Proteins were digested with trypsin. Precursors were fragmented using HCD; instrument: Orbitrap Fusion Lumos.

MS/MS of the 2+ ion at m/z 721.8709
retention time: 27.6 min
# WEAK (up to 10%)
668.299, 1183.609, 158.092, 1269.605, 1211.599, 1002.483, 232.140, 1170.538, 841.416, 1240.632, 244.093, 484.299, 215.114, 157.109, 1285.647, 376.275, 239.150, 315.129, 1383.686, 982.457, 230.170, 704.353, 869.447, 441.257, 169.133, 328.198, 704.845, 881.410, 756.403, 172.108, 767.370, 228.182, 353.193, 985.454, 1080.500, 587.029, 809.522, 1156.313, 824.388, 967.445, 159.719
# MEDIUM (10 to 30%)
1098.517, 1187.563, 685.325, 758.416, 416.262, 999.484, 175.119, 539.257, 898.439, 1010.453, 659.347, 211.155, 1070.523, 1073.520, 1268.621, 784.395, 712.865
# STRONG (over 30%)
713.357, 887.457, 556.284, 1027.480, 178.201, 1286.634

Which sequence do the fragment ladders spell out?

The 2+ precursor ion, m/z 721.8709, has neutral mass 1441.727 Da.

y ladder (C-terminus first), start = water + proton (19.018):
y1 175.119: +156.101 = R
y2 232.140: +57.021 = G
y4 416.262: +184.122 = a mass that would fit A + L/I
y? 659.347: +243.085 = a mass that would fit D + Q, or E + N, or G + W
y? 758.416: +99.069 = V
y? 887.457: +129.041 = E
y? 1002.483: +115.026 = D
What is left from the last y ion to MH+: 440.25 = a mass that would fit N + P, after taking off the terminal +229.16

The b ladder begins at 1.007 (a proton) and is read from the N-terminus:
b2 441.257: +440.250 = a mass that would fit N + P, after taking off the terminal +229.16
b3 556.284: +115.027 = D
b4 685.325: +129.041 = E
b5 784.395: +99.070 = V
b6 841.416: +57.021 = G
b7 898.439: +57.023 = G
b8 1027.480: +129.041 = E
b9 1098.517: +71.037 = A
b10 1211.599: +113.082 = L/I
b11 1268.621: +57.022 = G
Spacing between the final b ion and MH+ minus water: 156.10 = R

That gives <440.250>DEVGGEALGR; these steps do not settle the rest. Each L may be isoleucine.

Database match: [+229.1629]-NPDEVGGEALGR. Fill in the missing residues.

[+229.1629]-NP accounts for the 440.250 gap (calc. 440.259).
Calculated mass 1441.736 Da; observed 1441.727 Da.

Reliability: 0.90
Fragment assignments: 175.12 (y1), 232.14 (y2), 416.26 (y4), 659.35 (y7), 758.42 (y8), 887.46 (y9), 1002.48 (y10), 441.26 (b2), 556.28 (b3), 685.33 (b4), 784.40 (b5), 841.42 (b6), 898.44 (b7), 1027.48 (b8), 1098.52 (b9), 1211.60 (b10), 1268.62 (b11), 157.11 (y1-18), 158.09 (y1-17), 215.11 (y2-17), 328.20 (y3-17), 869.45 (y9-18), 985.45 (y10-17), 539.26 (b3-17), 668.30 (b4-17), 767.37 (b5-17), 824.39 (b6-17), 881.41 (b7-17), 1010.45 (b8-17), 1080.50 (b9-18), 756.40 (a5), 999.48 (a8), 1070.52 (a9), 1183.61 (a10), 1240.63 (a11), 712.87 (prec-18^2), 713.36 (prec-17^2), 244.09 (GGE internal), 315.13 (GGEA internal), 230.17 (tag ion)